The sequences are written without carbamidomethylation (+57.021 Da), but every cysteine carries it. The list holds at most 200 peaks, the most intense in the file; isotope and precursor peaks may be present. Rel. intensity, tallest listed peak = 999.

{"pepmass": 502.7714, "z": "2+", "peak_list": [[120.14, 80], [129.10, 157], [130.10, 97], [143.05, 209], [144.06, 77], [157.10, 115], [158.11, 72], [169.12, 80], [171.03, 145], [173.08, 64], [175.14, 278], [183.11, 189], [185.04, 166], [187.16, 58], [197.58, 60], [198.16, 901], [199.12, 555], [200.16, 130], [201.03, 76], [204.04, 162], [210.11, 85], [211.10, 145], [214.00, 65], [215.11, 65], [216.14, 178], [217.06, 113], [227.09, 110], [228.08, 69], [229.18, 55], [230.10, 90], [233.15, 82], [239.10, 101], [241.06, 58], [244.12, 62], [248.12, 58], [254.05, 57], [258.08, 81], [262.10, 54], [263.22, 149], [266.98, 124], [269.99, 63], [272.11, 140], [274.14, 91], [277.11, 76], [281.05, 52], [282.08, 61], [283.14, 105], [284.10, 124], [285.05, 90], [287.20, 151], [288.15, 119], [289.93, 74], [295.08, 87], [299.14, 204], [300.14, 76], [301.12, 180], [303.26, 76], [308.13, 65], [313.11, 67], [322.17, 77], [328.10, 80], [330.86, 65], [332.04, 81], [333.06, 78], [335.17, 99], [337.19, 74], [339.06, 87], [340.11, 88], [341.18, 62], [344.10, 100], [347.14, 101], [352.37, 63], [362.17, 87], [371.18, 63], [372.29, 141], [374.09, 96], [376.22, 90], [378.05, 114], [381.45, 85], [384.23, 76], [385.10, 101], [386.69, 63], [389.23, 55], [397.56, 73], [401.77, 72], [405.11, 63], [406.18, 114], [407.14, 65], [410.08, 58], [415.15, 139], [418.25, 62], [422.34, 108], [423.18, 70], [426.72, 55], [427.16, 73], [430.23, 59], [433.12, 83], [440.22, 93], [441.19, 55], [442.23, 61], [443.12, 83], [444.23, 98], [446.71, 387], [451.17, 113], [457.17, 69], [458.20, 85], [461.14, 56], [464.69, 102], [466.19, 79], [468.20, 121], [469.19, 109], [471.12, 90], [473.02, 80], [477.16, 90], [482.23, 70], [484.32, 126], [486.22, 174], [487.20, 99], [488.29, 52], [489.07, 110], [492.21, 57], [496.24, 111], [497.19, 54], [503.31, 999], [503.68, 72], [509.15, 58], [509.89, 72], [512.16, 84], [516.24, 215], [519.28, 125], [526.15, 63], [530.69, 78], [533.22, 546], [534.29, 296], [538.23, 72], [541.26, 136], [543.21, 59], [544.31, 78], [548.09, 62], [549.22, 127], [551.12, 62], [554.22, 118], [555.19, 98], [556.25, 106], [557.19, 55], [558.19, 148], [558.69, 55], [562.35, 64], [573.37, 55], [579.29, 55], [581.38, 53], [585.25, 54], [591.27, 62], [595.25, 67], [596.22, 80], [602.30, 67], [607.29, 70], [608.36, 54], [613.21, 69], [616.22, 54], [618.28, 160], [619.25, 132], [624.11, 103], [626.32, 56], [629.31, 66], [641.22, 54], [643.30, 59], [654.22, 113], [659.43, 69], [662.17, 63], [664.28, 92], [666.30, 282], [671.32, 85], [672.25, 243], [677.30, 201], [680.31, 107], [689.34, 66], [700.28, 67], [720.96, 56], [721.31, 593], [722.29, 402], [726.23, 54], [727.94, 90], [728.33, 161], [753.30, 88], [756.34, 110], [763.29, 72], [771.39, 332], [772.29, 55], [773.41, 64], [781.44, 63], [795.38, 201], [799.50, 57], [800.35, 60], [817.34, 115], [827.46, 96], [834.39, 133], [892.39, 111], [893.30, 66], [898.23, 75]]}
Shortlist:
  GLLGMPFNR - 90%
PTMs: none
Chemical formula: C45H73N13O11S
Calculated mass: 1003.5273 Da
Error: +0.9 ppm
Intensity explained: 10%
Bonds covered: 5 of 8
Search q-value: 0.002
Order taken from the database: G1-L2, P6-N8
What each peak is: 175.14 = y1, 533.22 = y4, 664.28 = y5, 721.31 = y6, 834.39 = y7, 171.03 = b2, 284.10 = b3, 143.05 = a2, 120.14 = imm(F)

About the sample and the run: The sample was obtained from Trichodesmium erythraeum IMS101. Digestion enzyme: trypsin. The instrument was Orbitrap Fusion. The fragment scans are low resolution (about ±0.5 m/z).